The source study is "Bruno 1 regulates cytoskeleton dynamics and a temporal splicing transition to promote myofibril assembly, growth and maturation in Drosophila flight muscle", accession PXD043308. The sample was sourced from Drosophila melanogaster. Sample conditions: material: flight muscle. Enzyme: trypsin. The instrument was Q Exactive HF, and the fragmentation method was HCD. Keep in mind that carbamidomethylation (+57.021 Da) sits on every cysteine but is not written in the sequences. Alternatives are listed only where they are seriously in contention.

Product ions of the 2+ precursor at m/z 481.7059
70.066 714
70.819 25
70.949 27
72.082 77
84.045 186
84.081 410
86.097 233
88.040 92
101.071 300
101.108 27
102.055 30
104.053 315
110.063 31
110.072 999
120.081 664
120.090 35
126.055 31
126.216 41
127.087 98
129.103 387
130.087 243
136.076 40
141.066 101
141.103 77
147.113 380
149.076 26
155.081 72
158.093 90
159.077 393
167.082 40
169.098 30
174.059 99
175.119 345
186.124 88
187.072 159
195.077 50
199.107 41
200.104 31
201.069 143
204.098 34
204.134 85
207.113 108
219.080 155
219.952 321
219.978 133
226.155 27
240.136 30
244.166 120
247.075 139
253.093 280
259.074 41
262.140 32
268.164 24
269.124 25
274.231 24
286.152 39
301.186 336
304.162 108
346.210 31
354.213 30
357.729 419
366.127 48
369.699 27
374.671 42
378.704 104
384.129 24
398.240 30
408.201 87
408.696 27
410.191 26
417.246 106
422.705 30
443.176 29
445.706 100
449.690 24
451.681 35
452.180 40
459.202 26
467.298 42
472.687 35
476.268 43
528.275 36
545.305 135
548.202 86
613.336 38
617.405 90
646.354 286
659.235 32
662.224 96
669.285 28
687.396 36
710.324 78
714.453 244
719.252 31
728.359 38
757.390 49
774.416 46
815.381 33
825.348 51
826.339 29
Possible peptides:
- HDMYDGPK | 99%
Modifications: none | Calculated mass: 961.3964 Da | Precursor mass error: +0.9 ppm | Backbone bonds with an ion: 6 of 7 | Source protein: LD24793p (Ref1, Q9V3E7) | Species: Drosophila melanogaster | Observed mass: 961.397 Da
Ions assigned:
ion	m/z
immonium P	70.066
immonium K-NH3	84.081
immonium D	88.040
immonium K	101.108
immonium M	104.053
immonium H	110.072
y1-H2O	129.103
y1-NH3	130.087
immonium Y	136.076
y1	147.113
y2-H2O	226.155
y2	244.166
b2	253.093
y3	301.186
b3-H2O	366.127
b3	384.129
b5	662.224
y6	710.324
b6	719.252
y7	825.348